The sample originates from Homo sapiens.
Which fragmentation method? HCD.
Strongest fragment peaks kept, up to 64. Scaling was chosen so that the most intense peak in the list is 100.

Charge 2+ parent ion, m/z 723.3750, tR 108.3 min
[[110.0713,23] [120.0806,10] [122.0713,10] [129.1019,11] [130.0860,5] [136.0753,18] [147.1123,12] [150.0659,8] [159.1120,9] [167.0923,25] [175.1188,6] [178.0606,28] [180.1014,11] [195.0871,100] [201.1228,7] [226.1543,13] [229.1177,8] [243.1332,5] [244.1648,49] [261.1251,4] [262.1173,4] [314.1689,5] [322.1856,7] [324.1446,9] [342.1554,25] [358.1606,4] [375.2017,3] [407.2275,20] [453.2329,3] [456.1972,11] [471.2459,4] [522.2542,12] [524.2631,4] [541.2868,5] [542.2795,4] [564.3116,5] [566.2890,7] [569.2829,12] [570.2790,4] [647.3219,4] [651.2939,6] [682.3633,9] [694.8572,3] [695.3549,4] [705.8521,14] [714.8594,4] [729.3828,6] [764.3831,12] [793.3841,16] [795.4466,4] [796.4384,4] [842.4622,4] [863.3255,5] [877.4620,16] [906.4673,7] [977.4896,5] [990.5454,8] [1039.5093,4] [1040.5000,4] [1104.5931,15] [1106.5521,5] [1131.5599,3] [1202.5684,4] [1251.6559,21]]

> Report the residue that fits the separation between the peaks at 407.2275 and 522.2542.
It works out to 115.0267, which fits aspartate (D) (residue mass 115.0269).

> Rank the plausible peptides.
GHFNLLLEDYPK [99%]

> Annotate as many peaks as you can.
195.0871 [b2]; 244.1648 [y2]; 167.0923 [a2]; 342.1554 [b3]; 110.0713 [H immonium]; 1251.6559 [y10]; 407.2275 [y3]; 136.0753 [Y immonium]; 877.4620 [y7]; 1104.5931 [y9]; 226.1543 [y2-H2O]; 147.1123 [y1]; 569.2829 [b5]; 764.3831 [y6]; 522.2542 [y4]; 456.1972 [b4]; 129.1019 [y1-H2O]; 120.0806 [F immonium]; 682.3633 [b6]; 324.1446 [b3-H2O]; 990.5454 [y8]; 651.2939 [y5]; 541.2868 [a5]; 243.1332 [int LE]; 130.0860 [y1-NH3]; 1039.5093 [b9]; 358.1606 [int LED]; 714.8594 [p-NH3++]; 1202.5684 [b10]; 262.1173 [int FN]; 471.2459 [int LLED]; 695.3549 [y11++ isotope]; 795.4466 [b7]; 375.2017 [int FNL]; 694.8572 [y11++]